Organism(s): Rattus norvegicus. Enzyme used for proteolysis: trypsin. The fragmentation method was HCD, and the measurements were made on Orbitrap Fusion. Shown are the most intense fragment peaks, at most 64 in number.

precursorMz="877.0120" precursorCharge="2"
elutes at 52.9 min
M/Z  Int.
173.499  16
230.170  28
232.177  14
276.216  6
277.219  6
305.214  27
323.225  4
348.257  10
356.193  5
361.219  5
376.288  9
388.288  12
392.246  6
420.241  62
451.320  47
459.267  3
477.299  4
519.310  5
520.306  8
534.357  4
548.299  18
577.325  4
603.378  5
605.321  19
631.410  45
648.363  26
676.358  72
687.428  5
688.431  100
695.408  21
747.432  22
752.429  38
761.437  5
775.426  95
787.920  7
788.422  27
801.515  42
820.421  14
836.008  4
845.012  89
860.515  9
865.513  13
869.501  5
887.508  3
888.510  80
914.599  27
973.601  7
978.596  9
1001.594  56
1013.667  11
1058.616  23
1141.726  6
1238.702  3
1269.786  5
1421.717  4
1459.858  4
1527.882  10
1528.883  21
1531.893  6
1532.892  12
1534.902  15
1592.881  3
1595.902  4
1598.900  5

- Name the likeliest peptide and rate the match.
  {"[+304.2071]-DQGAVLLGPM[+15.9949]K[+304.2071]": "99%"}

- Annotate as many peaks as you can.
  451.32 y1, 695.41 y3, 752.43 y4, 865.51 y5, 978.60 y6, 420.24 b1, 548.30 b2, 605.32 b3, 676.36 b4, 775.43 b5, 888.51 b6, 1001.59 b7, 1058.62 b8, 534.36 y2-64, 631.41 y3-64, 688.43 y4-64, 801.52 y5-64, 914.60 y6-64, 1013.67 y7-64, 1141.73 y9-64, 1269.79 y10-64, 1238.70 b10-64, 392.25 a1, 520.31 a2, 577.33 a3, 648.36 a4, 747.43 a5, 860.52 a6, 973.60 a7, 845.01 prec-64(2+), 356.19 int. QGAV, 305.21 intact tag

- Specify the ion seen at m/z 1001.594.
  Peak at m/z 1001.594, assigned b7: the first 7 residues (DQGAVLL), charge 1+.

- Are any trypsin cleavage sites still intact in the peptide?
  Zero missed sites.

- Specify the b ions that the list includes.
  b1, b2, b3, b4, b5, b6, b7 and b8.